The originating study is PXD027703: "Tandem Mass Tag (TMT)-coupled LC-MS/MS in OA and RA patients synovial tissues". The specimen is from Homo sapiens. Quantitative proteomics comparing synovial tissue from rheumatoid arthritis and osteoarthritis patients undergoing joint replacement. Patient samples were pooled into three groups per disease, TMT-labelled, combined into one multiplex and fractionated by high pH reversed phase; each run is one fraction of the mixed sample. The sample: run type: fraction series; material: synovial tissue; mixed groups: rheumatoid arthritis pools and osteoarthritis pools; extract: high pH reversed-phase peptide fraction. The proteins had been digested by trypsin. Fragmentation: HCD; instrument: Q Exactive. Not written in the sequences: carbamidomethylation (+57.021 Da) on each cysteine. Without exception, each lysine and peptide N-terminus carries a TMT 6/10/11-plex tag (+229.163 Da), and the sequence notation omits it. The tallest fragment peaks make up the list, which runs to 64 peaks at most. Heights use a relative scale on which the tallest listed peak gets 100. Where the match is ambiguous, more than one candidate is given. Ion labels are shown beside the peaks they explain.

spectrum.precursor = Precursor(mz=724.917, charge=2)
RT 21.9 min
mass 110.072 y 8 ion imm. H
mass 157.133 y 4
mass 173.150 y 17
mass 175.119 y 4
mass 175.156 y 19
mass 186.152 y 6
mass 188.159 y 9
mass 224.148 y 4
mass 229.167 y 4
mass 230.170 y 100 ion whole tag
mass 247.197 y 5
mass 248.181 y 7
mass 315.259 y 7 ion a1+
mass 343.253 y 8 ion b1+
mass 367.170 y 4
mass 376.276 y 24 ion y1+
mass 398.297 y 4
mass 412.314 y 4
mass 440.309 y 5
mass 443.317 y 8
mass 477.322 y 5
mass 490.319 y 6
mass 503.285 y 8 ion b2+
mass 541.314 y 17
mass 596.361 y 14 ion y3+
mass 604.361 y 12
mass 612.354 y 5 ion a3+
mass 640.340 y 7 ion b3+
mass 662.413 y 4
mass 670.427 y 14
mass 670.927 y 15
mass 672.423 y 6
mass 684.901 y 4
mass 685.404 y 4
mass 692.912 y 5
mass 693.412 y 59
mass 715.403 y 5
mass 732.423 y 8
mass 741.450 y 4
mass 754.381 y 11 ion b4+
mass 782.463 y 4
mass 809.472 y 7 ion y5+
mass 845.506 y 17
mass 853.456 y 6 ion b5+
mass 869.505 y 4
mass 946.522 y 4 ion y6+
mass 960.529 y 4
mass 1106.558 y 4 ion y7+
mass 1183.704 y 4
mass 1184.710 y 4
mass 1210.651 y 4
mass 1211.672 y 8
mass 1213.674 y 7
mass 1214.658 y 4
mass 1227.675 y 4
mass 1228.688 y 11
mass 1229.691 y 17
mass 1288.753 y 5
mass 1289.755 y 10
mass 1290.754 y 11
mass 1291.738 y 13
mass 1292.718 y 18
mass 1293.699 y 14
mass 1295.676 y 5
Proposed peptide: LCHNVGYK, 90%
Elemental formula: C59[13C]8H107N15[15N]2O16S
Calculated mass: 1447.8011 Da
Explained intensity: 33%
Cleavages seen: 6 of 7
Protein: Secreted frizzled-related protein 1 (SFRP1, Q8N474)
Location: 67-74
Protein's organism: Homo sapiens
Measured neutral mass: 1447.819 Da